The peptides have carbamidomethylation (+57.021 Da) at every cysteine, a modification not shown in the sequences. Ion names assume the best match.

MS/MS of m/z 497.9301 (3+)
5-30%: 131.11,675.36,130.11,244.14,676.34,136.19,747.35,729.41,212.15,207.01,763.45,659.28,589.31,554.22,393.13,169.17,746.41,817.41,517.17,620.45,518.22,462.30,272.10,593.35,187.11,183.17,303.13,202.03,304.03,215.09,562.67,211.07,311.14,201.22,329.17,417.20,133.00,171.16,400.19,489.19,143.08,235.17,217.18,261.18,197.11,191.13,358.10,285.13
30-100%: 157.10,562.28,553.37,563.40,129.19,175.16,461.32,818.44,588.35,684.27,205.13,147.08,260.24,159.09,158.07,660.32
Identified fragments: 147.08 (y1), 260.24 (y2), 461.32 (y4), 562.28 (y5), 675.36 (y6), 417.20 (y8 2+), 159.09 (b3 2+), 517.17 (b5), 659.28 (b7), 817.41 (b9), 129.19 (y1-H2O), 588.35 (b6 or y12 2+), 746.41 (b8 or y7)
Best candidate: KMGEAAASAITSNLK (firm, 99%)
Modified residues: none
Formula: C62H110N18O22S
Precursor mass error: -5.2 ppm
Share of listed intensity explained: 26%
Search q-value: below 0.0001
From protein: Heat shock protein 70 (AB1Y20_014530, A0AB34IAS9)
Residues: 49-63
Taxon: Prymnesium parvum
Observed mass: 1490.768 Da
Residues whose order the peaks leave open: K1-G3, E4-A5, S8-A9, S12-N13

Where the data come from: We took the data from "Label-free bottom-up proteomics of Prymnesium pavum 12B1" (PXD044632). Sampled organism(s): Prymnesium parvum. Experimental condition: strain: 12B1; material: lyophilized cell pellet; extract: tryptic peptides (urea/SDS lysate). Digestion protease: trypsin. Which instrument and fragmentation? Orbitrap Fusion and HCD. MS2 resolution: low (0.5 m/z tolerance).